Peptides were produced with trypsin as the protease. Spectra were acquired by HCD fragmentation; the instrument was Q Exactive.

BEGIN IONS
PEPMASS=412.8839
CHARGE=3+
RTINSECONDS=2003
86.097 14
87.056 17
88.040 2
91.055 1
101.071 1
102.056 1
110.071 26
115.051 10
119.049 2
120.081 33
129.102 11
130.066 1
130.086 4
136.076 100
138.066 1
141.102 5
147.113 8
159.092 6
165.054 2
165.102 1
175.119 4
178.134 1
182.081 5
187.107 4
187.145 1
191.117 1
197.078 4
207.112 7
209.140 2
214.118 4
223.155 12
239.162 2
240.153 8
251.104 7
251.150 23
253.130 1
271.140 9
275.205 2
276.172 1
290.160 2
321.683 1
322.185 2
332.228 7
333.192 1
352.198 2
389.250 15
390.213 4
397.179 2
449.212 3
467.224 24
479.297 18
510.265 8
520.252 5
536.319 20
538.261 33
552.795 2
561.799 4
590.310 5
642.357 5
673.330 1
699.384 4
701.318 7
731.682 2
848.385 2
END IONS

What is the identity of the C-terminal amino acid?
Residue: lysine (K).

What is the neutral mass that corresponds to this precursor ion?
M = (m/z − 1.00728) × 3 = 1235.630 Da.

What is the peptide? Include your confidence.
HLTDAYFK[GG]K
Estimated confidence: near certain
Competing matches: n/a

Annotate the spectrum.
- immonium L/I, 86.097
- immonium D, 88.040
- immonium H, 110.071
- immonium F, 120.081
- y1-H2O, 129.102
- y1-NH3, 130.086
- immonium Y, 136.076
- y1, 147.113
- a2, 223.155
- b2, 251.150
- b3, 352.198
- y2, 389.250
- internal FK[GG], 390.213
- b4-H2O, 449.212
- b4, 467.224
- a5, 510.265
- b5-H2O, 520.252
- y3, 536.319
- b5, 538.261
- a6, 673.330
- y4, 699.384
- b6, 701.318
- b7, 848.385